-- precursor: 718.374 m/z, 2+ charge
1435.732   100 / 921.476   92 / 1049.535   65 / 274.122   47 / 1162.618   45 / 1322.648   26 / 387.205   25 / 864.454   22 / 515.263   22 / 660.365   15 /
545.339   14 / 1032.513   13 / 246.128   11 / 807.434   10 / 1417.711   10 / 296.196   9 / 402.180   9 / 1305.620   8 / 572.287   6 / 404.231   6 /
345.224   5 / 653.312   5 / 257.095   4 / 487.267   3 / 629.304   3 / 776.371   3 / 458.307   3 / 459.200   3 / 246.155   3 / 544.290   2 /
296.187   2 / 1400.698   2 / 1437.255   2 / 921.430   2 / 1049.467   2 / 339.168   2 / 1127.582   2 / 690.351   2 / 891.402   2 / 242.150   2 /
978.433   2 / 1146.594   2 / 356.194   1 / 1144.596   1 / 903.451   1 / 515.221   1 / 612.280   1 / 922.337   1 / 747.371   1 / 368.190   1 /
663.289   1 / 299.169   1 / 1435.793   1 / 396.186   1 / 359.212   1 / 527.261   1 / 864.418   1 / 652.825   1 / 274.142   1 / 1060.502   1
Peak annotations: 246.155: y_2; 345.224: y_3; 458.307: y_4; 545.339: y_5; 660.365: y_6; 807.434: y_7; 864.454: y_8; 921.476: y_9; 1049.535: y_10; 1162.618: y_11; 1322.648: y_12; 274.122: b_2; 387.205: b_3; 515.263: b_4; 572.287: b_5; 629.304: b_6; 776.371: b_7; 891.402: b_8; 978.433: b_9; 1032.513: y_10-17; 1305.620: y_12-17; 652.825: y_12-18^2; 653.312: y_12-17^2; 612.280: b_6-17; 246.128: a_2; 359.212: a_3; 487.267: a_4; 544.290: a_5; 1435.732: p; 242.150: internal IQ; 299.169: internal IQG; 356.194: internal IQGG; 402.180: internal C[Carbamidomethyl]IQ; 459.200: internal C[Carbamidomethyl]IQG
ID: LC[Carbamidomethyl]IQGGFDSLVAR
Reliability: 0.99
PTMs: carbamidomethylation on C2
Share of listed intensity explained: 90%
Backbone bonds with an ion: 11 of 12
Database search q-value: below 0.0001
Protein: Uncharacterized protein (Amuc_0362, B2UMZ5)
Position in protein: 19-31
Taxon: Akkermansia muciniphila

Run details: The sample was prepared from Akkermansia muciniphila ATCC BAA-835. Digest: trypsin. MS used: timsTOF Pro.